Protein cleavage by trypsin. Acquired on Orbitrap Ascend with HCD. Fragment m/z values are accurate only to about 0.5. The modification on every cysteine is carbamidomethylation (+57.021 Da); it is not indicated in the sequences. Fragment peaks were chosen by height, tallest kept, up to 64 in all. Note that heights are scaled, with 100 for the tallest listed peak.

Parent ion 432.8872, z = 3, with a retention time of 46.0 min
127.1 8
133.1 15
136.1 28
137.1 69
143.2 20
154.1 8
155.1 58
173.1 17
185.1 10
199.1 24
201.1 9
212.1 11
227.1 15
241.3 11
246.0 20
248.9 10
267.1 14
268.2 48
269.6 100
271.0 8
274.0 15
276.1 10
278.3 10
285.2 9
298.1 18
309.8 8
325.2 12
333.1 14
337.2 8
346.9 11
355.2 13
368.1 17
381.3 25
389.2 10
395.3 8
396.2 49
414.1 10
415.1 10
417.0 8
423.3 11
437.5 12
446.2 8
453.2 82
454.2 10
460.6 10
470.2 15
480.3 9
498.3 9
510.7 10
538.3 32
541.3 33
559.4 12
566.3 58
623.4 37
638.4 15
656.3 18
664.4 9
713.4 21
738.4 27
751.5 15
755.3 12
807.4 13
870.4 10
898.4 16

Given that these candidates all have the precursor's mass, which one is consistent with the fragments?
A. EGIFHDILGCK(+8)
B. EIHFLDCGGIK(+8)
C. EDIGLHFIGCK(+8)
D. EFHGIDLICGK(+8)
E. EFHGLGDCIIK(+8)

E, EFHGLGDCIIK(+8). b and y ions matched in the spectrum: 2 for A, 4 for B, 4 for C, 5 for D and 9 for E.

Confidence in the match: very strong, 99%
Ions assigned: {"y1": 155.1, "y2": 268.2, "y3": 381.3, "y4": 541.3, "y4++": 271.0, "y5": 656.3, "y6": 713.4, "y9++": 510.7, "b3": 414.1, "y1-H2O": 137.1, "b3-H2O": 396.2, "b4-H2O": 453.2, "b8-H2O": 898.4, "b4-H2O 13C": 454.2}